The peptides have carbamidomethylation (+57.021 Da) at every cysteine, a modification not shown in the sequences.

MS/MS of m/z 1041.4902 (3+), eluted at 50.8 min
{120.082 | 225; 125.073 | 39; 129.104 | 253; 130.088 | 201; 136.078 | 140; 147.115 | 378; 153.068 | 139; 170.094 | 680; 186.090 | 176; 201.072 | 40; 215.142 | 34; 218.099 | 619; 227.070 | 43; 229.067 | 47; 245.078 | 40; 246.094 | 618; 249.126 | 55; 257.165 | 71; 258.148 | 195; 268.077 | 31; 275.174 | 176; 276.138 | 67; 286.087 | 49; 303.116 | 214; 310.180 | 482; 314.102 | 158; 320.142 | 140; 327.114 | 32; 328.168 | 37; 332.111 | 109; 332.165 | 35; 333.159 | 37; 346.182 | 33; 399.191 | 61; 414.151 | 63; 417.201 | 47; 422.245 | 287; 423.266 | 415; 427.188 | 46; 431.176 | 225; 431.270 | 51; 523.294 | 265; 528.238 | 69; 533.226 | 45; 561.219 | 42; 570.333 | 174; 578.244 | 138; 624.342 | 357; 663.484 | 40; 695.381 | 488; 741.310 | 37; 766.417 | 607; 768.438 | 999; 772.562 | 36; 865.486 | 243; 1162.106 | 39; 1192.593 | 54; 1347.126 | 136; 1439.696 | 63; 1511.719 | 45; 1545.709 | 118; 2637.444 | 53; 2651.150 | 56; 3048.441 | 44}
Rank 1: YQMCSSQKPASQREDSLTCVAATTFQK (probable)
Formula: C129H208N38O46S3
Monoisotopic mass: 3121.4267 Da
Error: +7.1 ppm
Matched intensity: 38%
Cleavages seen: 8 of 26
Protein match: Protein eva-1 homolog C (EVA1C, P58658)
Location: 94-120
Annotated peaks: [(120.082, "imm F"), (129.104, "y1-H2O"), (130.088, "y1-NH3"), (136.078, "imm Y"), (147.115, "y1"), (257.165, "y2-H2O"), (258.148, "y2-NH3"), (275.174, "y2"), (314.102, "internal EDS-H2O"), (332.111, "internal EDS"), (417.201, "internal DSLT"), (422.245, "y3"), (523.294, "y4"), (624.342, "y5"), (695.381, "y6"), (766.417, "y7"), (865.486, "y8")]

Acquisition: Species sampled: Homo sapiens. Fragmented by HCD.